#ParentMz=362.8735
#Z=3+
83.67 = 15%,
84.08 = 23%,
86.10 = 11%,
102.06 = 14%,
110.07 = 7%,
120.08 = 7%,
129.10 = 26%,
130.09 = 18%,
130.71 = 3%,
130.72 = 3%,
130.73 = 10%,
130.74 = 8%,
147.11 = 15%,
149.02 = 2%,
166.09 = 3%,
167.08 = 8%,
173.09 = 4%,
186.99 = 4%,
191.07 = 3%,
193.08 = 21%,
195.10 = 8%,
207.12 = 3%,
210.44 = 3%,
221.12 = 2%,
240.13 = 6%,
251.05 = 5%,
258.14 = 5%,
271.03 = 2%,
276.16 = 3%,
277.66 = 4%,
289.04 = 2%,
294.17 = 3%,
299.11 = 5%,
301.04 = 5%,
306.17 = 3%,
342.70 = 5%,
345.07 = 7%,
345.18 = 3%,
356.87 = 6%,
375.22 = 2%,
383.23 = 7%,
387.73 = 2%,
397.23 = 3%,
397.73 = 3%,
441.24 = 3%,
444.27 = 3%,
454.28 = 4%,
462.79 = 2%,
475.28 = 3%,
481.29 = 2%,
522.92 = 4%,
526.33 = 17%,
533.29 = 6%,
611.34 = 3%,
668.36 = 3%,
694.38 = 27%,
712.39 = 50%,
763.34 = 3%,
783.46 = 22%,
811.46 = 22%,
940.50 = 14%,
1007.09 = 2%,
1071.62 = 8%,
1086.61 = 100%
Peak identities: immonium K-NH3 = 84.08, immonium L/I = 86.10, immonium E = 102.06, immonium H = 110.07, immonium F = 120.08, y1-H2O+ = 129.10, y1-NH3+ = 130.09, y1+ = 147.11, b3++ = 221.12, y2-H2O+ = 258.14, y2+ = 276.16, b4++ = 277.66, b2+ = 294.17, b5++ = 306.17, parent-H2O+++ = 356.87, y3+ = 375.22, y7++ = 397.23, b3+ = 441.24, y8++ = 475.28, y5+ = 533.29, b5+ = 611.34, b6-H2O+ = 694.38, b6+ = 712.39, a7+ = 783.46, b7+ = 811.46, b8+ = 940.50, parent+ = 1086.61
Peptide candidates: {"HRFLGTVEK": 0.99}
Modifications: none; Elemental formula: C49H79N15O13; Monoisotopic mass: 1085.5982 Da; Intensity explained: 67%; Backbone bonds with an ion: 8 of 8; Taxon: Homo sapiens; Measured neutral mass: 1085.599 Da; Order not fixed by the main ion series: none

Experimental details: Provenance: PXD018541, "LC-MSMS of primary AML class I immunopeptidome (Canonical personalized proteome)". The sample was obtained from Homo sapiens. The peptides were analyzed without enzymatic digestion. Run on Q Exactive HF.